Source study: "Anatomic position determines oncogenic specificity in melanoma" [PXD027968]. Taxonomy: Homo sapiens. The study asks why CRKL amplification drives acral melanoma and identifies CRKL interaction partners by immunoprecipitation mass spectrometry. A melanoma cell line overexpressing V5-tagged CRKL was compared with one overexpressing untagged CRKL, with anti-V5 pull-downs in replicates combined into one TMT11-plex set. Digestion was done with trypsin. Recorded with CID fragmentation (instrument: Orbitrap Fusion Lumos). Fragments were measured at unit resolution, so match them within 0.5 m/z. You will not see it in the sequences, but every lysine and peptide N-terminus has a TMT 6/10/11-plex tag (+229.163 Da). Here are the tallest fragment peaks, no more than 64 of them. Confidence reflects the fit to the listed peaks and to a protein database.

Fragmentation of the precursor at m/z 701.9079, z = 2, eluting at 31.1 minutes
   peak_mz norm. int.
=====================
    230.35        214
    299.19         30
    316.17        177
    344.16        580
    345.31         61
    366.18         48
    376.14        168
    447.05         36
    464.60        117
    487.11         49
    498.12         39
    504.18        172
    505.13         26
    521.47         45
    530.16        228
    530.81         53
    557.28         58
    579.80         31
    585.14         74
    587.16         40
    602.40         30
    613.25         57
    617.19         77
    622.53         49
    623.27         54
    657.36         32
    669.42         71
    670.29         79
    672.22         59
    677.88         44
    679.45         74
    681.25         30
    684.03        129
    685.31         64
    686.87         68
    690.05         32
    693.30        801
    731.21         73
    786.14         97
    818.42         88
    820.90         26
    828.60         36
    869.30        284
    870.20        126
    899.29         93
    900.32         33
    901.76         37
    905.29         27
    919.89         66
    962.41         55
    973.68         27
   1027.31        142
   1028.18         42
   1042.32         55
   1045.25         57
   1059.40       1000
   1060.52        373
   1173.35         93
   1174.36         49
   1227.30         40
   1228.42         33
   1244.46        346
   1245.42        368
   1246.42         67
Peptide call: NPGSSNLQK
ID confidence: 0.99
Molecular formula: C54[13C]8H105N15[15N]2O19
Calculated mass: 1401.7982 Da
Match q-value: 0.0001
Stretches of unproven order: none
Peak labels: 376.14 = y1; 504.18 = y2; 617.19 = y3; 731.21 = y4; 366.18 = y4²⁺; 818.42 = y5; 905.29 = y6; 962.41 = y7; 1059.40 = y8; 530.16 = y8²⁺; 344.16 = b1; 498.12 = b3; 585.14 = b4; 672.22 = b5; 786.14 = b6; 899.29 = b7; 1027.31 = b8; 487.11 = y2-NH3; 1042.32 = y8-NH3; 316.17 = a1; 505.13 = y2 isotope; 900.32 = b7 isotope; 1028.18 = b8 isotope; 1060.52 = y8 isotope